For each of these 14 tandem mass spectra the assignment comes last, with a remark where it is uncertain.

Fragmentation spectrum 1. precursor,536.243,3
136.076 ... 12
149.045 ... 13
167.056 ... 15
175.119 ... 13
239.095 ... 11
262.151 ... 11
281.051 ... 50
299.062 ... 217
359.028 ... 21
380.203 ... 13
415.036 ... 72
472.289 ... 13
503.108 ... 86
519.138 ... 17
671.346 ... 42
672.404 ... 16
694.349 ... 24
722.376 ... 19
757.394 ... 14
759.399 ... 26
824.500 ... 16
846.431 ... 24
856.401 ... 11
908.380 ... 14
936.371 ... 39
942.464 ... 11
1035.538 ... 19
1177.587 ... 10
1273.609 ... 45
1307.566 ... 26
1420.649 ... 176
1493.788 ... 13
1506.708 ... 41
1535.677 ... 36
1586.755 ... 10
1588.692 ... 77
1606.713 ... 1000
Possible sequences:
* ADLNQGIGEPQSPSR with a calcium ion in place of two protons (+37.947 Da) (unlocalised) - 40%
Explained peaks: y1+ at 175.119 | y2+ at 262.151 | y6+ at 671.346 | y12+ at 1307.566 | y13+ at 1420.649 | y14+ at 1535.677 | b9+ at 936.371 | b7-H2O+ at 694.349 | a9+ at 908.380 | precursor+ at 1606.713

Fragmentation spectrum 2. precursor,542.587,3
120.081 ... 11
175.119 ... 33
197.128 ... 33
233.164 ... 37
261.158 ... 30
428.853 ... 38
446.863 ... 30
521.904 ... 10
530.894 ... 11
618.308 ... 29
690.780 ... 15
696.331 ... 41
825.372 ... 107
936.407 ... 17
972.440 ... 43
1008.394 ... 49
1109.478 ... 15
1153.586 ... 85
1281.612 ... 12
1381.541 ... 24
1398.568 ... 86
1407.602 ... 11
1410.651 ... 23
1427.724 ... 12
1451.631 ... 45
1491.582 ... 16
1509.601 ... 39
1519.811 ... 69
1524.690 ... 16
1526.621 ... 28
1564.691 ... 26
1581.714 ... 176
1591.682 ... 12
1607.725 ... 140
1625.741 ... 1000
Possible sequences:
* TNEKVELQELNDR with a calcium ion in place of two protons (+37.947 Da); the site is not settled - 40%
Explained peaks: y1+ at 175.119 | y10+ at 1281.612 | y11+ at 1410.651 | y12+ at 1524.690 | b9+ at 1109.478 | b12+ at 1451.631 | precursor+ at 1625.741

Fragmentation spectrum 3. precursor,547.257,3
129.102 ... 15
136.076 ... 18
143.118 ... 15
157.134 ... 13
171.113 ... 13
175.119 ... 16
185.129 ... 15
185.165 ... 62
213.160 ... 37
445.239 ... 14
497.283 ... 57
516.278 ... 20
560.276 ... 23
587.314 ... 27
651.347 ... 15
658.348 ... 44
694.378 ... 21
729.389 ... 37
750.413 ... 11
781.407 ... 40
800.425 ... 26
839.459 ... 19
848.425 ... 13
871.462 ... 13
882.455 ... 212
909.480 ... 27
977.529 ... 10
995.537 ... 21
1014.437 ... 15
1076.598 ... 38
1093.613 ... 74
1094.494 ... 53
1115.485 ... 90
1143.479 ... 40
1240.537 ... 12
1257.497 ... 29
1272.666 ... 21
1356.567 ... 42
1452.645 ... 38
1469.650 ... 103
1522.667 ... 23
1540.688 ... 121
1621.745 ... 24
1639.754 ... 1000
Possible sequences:
* VALVYGQMNEPPGAR, carrying a calcium ion in place of two protons (+37.947 Da) at an undetermined site - 90%
Protein: ATP synthase F(1) complex subunit beta, mitochondrial (ATP5F1B, P06576)
Explained peaks: y1+ at 175.119 | y5+ at 497.283 | y11+ at 1257.497 | y12+ at 1356.567 | y13+ at 1469.650 | y14+ at 1540.688 | b2+ at 171.113 | b10+ at 1143.479 | b11+ at 1240.537 | y14-H2O+ at 1522.667 | a2+ at 143.118 | a10+ at 1115.485 | precursor+ at 1639.754 | Imm-Y at 136.076

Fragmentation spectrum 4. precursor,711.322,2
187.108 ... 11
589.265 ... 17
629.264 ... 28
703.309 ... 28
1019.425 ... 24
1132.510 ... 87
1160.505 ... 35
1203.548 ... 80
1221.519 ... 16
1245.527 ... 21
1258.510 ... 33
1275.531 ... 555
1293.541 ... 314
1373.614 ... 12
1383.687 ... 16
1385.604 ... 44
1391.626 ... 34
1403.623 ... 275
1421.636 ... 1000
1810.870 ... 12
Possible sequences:
* SLNNQFASFIDK plus a calcium ion in place of two protons (+37.947 Da), site not determined - 25%
Explained peaks: y10+ at 1221.519 | b11+ at 1275.531 | y5-H2O+ at 629.264 | b11-NH3+ at 1258.510 | precursor+ at 1421.636

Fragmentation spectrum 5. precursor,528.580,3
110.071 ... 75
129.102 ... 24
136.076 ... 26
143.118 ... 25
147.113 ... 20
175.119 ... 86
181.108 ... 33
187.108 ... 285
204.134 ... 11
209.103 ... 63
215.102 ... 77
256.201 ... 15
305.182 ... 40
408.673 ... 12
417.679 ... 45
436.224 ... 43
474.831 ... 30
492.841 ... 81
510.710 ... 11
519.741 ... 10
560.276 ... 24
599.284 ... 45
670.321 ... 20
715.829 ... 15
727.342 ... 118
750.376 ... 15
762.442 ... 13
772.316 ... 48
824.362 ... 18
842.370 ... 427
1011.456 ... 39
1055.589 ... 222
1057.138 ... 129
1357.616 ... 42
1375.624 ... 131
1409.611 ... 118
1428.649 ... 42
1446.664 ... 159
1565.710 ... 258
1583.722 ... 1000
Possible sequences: no peptide assigned

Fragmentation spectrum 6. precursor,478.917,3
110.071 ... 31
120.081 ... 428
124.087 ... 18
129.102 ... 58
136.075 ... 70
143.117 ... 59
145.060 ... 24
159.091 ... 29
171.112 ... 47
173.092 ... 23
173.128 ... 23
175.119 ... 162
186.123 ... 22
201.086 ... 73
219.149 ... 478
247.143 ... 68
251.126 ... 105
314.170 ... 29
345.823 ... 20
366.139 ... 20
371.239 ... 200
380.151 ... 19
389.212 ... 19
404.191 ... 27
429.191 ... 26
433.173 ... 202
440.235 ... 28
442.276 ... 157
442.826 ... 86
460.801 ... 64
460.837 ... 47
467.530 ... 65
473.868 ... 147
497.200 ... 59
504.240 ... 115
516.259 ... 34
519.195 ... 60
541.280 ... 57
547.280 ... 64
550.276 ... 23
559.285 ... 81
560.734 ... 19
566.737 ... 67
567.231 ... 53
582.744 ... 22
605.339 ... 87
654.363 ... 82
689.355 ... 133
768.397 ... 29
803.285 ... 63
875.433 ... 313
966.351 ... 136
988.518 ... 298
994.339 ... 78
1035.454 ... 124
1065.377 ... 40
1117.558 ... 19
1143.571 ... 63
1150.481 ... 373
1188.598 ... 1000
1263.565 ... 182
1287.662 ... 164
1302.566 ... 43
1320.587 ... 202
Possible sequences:
* FVAELWK[Carbamidomethyl]DVDR - 75%
Explained peaks: y1+ at 175.119 | y3+ at 389.212 | y4+ at 504.240 | y5+ at 689.355 | y6+ at 875.433 | y7+ at 988.518 | y8+ at 1117.558 | y8++ at 559.285 | y9+ at 1188.598 | y10+ at 1287.662 | b2+ at 247.143 | y8-H2O++ at 550.276 | a2+ at 219.149 | int. VA-CO at 143.117 | int. VA at 171.112 | int. AE-CO at 173.092 | int. AE at 201.086 | int. AEL at 314.170 | Imm-F at 120.081 | Imm-W at 159.091

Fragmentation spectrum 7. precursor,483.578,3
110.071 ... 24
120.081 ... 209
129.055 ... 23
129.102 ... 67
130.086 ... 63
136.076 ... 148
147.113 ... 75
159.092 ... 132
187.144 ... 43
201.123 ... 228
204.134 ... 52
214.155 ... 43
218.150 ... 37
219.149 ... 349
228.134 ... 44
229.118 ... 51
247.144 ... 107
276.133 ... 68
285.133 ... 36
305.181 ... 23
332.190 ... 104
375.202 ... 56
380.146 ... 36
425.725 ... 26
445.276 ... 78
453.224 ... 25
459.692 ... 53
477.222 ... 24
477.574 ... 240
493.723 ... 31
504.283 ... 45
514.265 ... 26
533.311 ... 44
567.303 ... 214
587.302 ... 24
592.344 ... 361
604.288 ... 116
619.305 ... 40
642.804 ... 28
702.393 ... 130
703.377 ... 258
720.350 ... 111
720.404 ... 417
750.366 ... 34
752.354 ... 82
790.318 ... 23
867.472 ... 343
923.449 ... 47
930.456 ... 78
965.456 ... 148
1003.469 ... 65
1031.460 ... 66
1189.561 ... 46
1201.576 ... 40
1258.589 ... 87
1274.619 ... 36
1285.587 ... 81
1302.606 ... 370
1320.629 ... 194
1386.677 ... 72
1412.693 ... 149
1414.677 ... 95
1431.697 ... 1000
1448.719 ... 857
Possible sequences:
* QLFHPEQLITGK plus a calcium ion in place of two protons (+37.947 Da), site not determined - 70%
* QIFHPEQLITGK with a calcium ion in place of two protons (+37.947 Da); the site is not settled - 20%
The sequence fits with Ile and with Leu.
Explained peaks (best match): y1+ at 147.113 | y2+ at 204.134 | y3+ at 305.181 | y8+ at 923.449 | y10++ at 604.288 | b6+ at 790.318 | b7++ at 459.692 | b8+ at 1031.460 | b11+ at 1302.606 | y1-H2O+ at 129.102 | y1-NH3+ at 130.086 | y4-NH3++ at 201.123 | y8-H2O++ at 453.224 | y10-H2O+ at 1189.561 | b11-NH3+ at 1285.587 | b11-H2O++ at 642.804 | a2+ at 214.155 | a8+ at 1003.469 | a11+ at 1274.619 | precursor-H2O+++ at 477.574 | precursor+ at 1448.719 | Imm-H at 110.071 | Imm-F at 120.081

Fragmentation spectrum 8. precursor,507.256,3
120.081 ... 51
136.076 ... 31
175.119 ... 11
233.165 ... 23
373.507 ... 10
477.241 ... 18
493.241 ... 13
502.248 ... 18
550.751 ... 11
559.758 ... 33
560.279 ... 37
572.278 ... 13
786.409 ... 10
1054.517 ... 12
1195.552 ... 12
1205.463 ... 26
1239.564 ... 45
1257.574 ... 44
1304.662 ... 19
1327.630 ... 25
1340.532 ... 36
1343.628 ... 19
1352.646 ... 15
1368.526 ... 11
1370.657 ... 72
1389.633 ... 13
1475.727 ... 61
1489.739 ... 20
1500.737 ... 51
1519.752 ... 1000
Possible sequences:
* SQIHDIVLVGGSTR + a calcium ion in place of two protons (+37.947 Da) (site open) - 40%
Explained peaks: y1+ at 175.119 | y5+ at 477.241 | y10+ at 1054.517 | y12+ at 1304.662 | b13-H2O+ at 1327.630 | precursor+ at 1519.752

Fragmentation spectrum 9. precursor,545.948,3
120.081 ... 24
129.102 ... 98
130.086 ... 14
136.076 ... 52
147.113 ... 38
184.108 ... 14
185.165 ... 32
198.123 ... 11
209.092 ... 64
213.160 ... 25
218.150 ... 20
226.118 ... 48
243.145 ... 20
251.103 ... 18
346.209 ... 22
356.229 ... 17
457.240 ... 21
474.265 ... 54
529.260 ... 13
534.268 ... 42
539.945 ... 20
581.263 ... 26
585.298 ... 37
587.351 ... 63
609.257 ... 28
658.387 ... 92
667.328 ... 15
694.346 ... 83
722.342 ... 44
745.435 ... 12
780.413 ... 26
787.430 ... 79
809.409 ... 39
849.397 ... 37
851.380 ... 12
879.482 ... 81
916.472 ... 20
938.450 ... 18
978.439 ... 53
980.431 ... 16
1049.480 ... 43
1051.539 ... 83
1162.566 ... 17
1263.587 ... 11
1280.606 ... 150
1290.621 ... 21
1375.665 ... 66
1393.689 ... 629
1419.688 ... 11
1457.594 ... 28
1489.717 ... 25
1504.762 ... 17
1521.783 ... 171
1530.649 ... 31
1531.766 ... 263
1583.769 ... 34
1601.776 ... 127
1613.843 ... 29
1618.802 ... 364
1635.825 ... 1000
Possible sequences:
* NKLNDLEEALQQAK, carrying a sodium ion in place of a proton (+21.982 Da) at an undetermined site - 90%
Protein: Keratin, type II cytoskeletal 2 epidermal (KRT2, P35908)
Explained peaks: y1+ at 147.113 | y2+ at 218.150 | y3+ at 346.209 | y4+ at 474.265 | y5+ at 587.351 | y6+ at 658.387 | y7+ at 787.430 | y8+ at 938.450 | y9+ at 1051.539 | y11+ at 1280.606 | y12+ at 1393.689 | y13+ at 1521.783 | b2+ at 243.145 | b3+ at 356.229 | b5+ at 585.298 | b7+ at 849.397 | b8+ at 978.439 | b9+ at 1049.480 | b10+ at 1162.566 | b11+ at 1290.621 | b13+ at 1489.717 | y1-H2O+ at 129.102 | y1-NH3+ at 130.086 | y4-NH3+ at 457.240 | y11-NH3+ at 1263.587 | y12-H2O+ at 1375.665 | y13-NH3+ at 1504.762 | b2-NH3+ at 226.118 | precursor-H2O+++ at 539.945 | precursor+ at 1635.825

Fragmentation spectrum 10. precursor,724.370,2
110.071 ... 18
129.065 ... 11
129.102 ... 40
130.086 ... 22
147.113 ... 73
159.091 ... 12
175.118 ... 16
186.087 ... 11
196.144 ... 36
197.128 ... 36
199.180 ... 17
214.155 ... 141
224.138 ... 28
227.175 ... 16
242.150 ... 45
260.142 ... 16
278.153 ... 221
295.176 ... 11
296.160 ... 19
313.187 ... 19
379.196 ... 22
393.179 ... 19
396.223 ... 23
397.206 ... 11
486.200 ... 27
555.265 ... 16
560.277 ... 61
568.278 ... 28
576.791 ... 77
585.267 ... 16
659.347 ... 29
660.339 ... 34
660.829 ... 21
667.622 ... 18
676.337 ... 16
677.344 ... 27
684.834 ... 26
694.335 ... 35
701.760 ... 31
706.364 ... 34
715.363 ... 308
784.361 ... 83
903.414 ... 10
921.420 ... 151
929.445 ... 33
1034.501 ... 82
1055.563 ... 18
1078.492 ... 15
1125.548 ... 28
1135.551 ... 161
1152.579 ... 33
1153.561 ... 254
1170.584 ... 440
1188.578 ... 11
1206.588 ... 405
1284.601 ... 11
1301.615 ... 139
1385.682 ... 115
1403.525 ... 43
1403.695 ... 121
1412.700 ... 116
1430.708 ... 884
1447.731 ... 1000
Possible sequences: none found

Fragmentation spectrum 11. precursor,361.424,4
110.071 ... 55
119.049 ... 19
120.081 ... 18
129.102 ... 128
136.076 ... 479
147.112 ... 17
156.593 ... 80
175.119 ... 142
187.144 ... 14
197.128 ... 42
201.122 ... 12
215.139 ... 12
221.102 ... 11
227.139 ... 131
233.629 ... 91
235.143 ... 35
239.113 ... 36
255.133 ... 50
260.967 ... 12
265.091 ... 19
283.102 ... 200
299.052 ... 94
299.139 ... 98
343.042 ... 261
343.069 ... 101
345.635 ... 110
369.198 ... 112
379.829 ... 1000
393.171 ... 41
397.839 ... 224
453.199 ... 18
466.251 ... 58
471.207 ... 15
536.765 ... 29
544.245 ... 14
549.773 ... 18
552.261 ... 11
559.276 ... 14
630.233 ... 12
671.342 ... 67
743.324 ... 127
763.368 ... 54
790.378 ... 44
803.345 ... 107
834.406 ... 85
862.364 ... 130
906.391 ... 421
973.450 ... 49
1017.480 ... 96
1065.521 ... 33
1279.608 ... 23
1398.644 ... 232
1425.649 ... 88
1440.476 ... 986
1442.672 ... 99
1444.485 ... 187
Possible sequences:
* YYVTIIDAPGHR, carrying a calcium ion in place of two protons (+37.947 Da) at an undetermined site - 90%
Explained peaks: y1+ at 175.119 | y2++ at 156.593 | y3+ at 369.198 | y4+ at 466.251 | y4++ at 233.629 | y6++ at 345.635 | y7+ at 803.345 | y9+ at 1017.480 | y11+ at 1279.608 | b7+ at 906.391 | y7-H2O++ at 393.171 | y10-H2O++ at 549.773 | a2+ at 299.139 | precursor+ at 1442.672 | Imm-H at 110.071 | Imm-Y at 136.076

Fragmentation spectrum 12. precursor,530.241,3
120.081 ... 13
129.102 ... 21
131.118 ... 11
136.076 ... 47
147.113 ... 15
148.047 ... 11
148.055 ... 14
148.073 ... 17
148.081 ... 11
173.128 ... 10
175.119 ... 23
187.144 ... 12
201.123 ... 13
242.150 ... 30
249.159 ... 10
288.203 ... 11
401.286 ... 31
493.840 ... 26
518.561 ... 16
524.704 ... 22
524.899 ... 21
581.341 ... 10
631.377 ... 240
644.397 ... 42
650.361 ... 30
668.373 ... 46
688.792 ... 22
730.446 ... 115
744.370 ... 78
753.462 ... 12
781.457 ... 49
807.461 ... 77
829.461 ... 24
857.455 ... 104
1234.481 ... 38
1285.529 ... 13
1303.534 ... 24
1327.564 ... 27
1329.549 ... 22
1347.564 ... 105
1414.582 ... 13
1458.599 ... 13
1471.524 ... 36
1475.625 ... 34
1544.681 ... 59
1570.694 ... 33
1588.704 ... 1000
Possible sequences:
* LQIWDTAGQESFR with a calcium ion in place of two protons (+37.947 Da); the site is not settled - 40%
Explained peaks: y1+ at 175.119 | y9++ at 524.704 | y10+ at 1234.481 | y11+ at 1347.564 | y12+ at 1475.625 | b2+ at 242.150 | y11-H2O+ at 1329.549 | y12-NH3+ at 1458.599 | precursor+ at 1588.704 | Imm-F at 120.081

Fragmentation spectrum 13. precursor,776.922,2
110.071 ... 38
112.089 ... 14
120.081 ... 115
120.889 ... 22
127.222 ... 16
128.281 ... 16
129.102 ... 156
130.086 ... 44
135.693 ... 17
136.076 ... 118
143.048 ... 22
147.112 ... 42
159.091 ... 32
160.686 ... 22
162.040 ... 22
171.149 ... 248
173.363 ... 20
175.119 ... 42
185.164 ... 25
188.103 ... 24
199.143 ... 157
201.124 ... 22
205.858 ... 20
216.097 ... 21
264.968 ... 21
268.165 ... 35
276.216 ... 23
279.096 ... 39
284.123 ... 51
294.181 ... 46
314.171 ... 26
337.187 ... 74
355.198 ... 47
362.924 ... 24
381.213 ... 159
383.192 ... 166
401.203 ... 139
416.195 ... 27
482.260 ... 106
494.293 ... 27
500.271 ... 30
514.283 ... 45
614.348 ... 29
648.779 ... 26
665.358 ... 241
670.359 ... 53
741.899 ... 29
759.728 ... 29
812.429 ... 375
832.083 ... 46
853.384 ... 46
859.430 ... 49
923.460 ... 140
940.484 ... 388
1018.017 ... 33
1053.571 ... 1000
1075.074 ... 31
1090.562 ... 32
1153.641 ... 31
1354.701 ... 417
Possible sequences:
* VVS[Formyl]SVLQFGNISFK - 45%
* VVSS[Formyl]VLQFGNISFK - 40%
Too few site-determining ions to place the modification firmly.
Protein: Myosin-10 (MYH10, P35580)
Explained peaks (best match): y1+ at 147.112 | y2+ at 294.181 | y3+ at 381.213 | y4+ at 494.293 | y6+ at 665.358 | y7+ at 812.429 | y8+ at 940.484 | y9+ at 1053.571 | y12+ at 1354.701 | b2+ at 199.143 | b3+ at 314.171 | b4+ at 401.203 | b5+ at 500.271 | y1-H2O+ at 129.102 | y1-NH3+ at 130.086 | y8-NH3+ at 923.460 | b4-H2O+ at 383.192 | b5-H2O+ at 482.260 | a2+ at 171.149 | int. IS at 201.124 | Imm-F at 120.081

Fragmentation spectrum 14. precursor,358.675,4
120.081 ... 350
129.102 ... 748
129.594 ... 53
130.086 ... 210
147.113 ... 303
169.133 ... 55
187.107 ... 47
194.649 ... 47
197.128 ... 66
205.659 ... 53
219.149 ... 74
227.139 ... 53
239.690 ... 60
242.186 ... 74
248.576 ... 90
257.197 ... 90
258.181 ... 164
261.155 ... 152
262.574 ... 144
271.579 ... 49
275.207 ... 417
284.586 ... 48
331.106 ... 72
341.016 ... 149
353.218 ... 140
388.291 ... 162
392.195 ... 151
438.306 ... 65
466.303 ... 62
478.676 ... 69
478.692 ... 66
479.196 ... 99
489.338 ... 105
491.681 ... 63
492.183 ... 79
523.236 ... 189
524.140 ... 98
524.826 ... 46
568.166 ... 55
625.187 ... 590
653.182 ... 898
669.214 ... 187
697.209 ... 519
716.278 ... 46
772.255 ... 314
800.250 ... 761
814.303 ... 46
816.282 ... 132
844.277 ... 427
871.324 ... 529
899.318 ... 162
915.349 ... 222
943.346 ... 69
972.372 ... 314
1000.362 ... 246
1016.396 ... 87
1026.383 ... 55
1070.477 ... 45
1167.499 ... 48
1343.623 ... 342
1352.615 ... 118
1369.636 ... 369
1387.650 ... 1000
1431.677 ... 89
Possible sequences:
* TNAENEFVTIKK with a calcium ion in place of two protons (+37.947 Da) (unlocalised) - 90%
Protein: Keratin, type II cytoskeletal 1 (KRT1, P04264)
Explained peaks: y1+ at 147.113 | y2+ at 275.207 | y3+ at 388.291 | y3++ at 194.649 | y4+ at 489.338 | b5+ at 568.166 | b6+ at 697.209 | b7+ at 844.277 | b8+ at 943.346 | y1-H2O+ at 129.102 | y1-NH3+ at 130.086 | y2-H2O+ at 257.197 | y2-NH3+ at 258.181 | y2-NH3++ at 129.594 | b9-H2O+ at 1026.383 | a6+ at 669.214 | a7+ at 816.282 | a8+ at 915.349 | precursor+ at 1431.677 | Imm-F at 120.081

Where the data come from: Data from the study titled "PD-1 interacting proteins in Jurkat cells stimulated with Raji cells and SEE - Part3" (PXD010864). The sample is from Homo sapiens. Affinity purification-mass spectrometry of Twin-Strep-tagged PD-1 expressed in Jurkat T cells to define the PD-1 interactome after contact with Raji B cells, with or without PD-L1 and the superantigen SEE. Cells were lysed before or 2 and 5 min after contact, with untagged PD-1 Jurkat cells as specificity controls, in three biological replicates. The runs here are peak lists from data-dependent runs used for spectral library building. The digesting enzyme was trypsin. The instrument used was Orbitrap Fusion Lumos. Processing: isotope clusters collapsed and converted to charge 1; other peaks left as measured.